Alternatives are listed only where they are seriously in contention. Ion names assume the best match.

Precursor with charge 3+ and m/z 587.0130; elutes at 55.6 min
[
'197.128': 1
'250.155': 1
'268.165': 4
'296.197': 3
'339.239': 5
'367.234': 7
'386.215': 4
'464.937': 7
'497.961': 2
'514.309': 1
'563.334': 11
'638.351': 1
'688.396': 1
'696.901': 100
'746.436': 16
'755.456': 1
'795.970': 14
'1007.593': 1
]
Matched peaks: y4 at 386.215, y5 at 514.309, y7 at 755.456, y13^2 at 696.901, y14^2 at 746.436, y14^3 at 497.961, y15^2 at 795.970, y16^3 at 563.334, b3 at 268.165, b4 at 367.234, b3-H2O at 250.155, a4 at 339.239, internal-PV at 197.128, internal-PVV at 296.197, internal-PQALID at 638.351
Rank 1: APVVPQALIDQLKPGGR
Estimated confidence: fairly high
Mods: none
Theoretical neutral mass: 1758.0152 Da
Precursor error: +1.1 ppm
Matched intensity: 95%
Cleavages seen: 7 of 16
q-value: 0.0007
From protein: Protein-L-isoaspartate(D-aspartate) O-methyltransferase (PCMT1, P22061)
Taxon: Homo sapiens
Measured neutral mass: 1758.017 Da
Cleavage: one end was not made by the enzyme

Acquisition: The specimen is from Homo sapiens. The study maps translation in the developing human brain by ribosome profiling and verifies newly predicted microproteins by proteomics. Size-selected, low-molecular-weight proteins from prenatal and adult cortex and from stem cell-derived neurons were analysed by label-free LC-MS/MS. Cleaved with trypsin. MS/MS on LTQ Orbitrap Velos, fragmentation by CID.